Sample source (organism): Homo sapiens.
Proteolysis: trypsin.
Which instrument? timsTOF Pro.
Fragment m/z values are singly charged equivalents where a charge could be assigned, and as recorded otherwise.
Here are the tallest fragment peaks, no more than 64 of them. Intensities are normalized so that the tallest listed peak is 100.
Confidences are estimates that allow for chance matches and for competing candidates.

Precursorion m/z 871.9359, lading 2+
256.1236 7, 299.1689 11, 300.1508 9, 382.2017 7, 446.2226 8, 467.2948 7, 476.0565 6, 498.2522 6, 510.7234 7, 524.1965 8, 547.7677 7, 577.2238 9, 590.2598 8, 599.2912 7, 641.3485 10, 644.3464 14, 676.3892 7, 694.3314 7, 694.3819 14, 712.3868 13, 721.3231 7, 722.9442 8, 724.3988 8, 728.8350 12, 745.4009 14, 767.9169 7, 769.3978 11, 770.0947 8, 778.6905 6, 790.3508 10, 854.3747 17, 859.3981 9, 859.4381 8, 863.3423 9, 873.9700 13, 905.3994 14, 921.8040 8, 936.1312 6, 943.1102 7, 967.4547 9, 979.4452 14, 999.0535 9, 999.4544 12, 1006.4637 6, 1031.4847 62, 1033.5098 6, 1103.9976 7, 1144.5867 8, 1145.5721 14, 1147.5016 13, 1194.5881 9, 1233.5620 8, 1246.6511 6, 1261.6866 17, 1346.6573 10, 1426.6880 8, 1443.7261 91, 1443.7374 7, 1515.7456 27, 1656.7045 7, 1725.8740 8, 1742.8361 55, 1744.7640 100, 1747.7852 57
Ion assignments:
  644.3464 y_6
  745.4009 y_7
  859.4381 y_8
  1031.4847 y_10
  1144.5867 y_11
  1346.6573 y_13
  1443.7261 y_14
  300.1508 b_3
  498.2522 b_5
  712.3868 b_7
  769.3978 b_8
  1426.6880 y_14-17
  694.3819 b_7-18
Best match: VEAPTTLGDNTAANNVR [very strong, 99%]
PTMs: none
Molecular formula: C71H119N23O28
Monoisotopic mass: 1741.8595 Da
Intensity explained: 29%
Backbone bonds with an ion: 9 of 16
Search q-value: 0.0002
Organism: Homo sapiens
Neutral mass: 1741.857 Da
Order not fixed by the main ion series: V1-A3, A12-R17